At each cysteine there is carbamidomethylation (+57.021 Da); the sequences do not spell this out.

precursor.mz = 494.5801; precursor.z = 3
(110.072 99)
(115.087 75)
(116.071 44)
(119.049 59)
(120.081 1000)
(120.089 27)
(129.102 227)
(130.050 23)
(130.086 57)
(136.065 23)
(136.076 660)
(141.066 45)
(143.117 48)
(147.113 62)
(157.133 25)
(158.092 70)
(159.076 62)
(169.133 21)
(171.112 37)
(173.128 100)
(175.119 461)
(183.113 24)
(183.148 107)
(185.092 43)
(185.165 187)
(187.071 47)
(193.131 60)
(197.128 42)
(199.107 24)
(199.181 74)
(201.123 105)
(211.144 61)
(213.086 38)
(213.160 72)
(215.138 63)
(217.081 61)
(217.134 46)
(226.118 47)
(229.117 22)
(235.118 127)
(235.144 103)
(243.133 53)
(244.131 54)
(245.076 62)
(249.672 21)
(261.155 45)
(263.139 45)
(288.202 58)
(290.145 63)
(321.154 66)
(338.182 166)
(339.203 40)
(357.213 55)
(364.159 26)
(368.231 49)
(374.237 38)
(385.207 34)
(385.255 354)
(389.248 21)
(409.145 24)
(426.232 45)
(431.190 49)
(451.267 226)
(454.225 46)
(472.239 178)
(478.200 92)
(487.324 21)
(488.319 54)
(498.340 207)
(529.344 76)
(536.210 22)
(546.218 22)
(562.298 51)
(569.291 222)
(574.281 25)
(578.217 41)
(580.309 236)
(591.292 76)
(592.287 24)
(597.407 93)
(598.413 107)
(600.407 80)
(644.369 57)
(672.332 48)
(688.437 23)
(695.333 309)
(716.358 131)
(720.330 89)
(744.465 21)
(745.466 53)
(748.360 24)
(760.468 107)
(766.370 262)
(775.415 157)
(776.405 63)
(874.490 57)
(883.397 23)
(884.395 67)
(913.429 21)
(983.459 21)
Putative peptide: DKIDPFADELYR
Chance of being right: 99%
Alternatives: n/a
Mods: none; Formula: C67H100N16O22; Precursor error: -0.9 ppm; Bond coverage: 10 of 11; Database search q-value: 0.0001; Measured neutral mass: 1480.718 Da
Fragment ions: 120.081: imm. F, 136.076: imm. Y, 158.092: y1-NH3, 159.076: int(AD-CO), 175.119: y1, 185.092: int(DP-CO), 187.071: int(AD), 201.123: int(ID-CO), 213.086: int(DP), 215.138: int(EL-CO), 217.081: int(DE-CO), 226.118: b2-H2O, 229.117: int(ID), 243.133: int(EL), 244.131: b2, 245.076: int(DE), 321.154: y2-NH3, 338.182: y2, 339.203: b3-H2O, 357.213: b3, 431.190: int(DPFA), 451.267: y3, 454.225: b4-H2O, 472.239: b4, 562.298: y4-H2O, 569.291: b5, 580.309: y4, 695.333: y5, 716.358: b6, 748.360: y6-H2O, 766.370: y6, 913.429: y7

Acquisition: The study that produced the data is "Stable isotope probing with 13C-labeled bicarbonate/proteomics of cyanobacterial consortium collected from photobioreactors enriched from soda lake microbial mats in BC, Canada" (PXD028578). The sample: organism: cyanobacterial consortium (Candidatus Phormidium alkaliphilum with heterotrophic bacteria); material: cell pellet; treatment: 13C-bicarbonate (2% 13C); setting: stirred photobioreactor, 16:8 h light:dark. Enzyme used for proteolysis: trypsin. Setup: Q Exactive, HCD.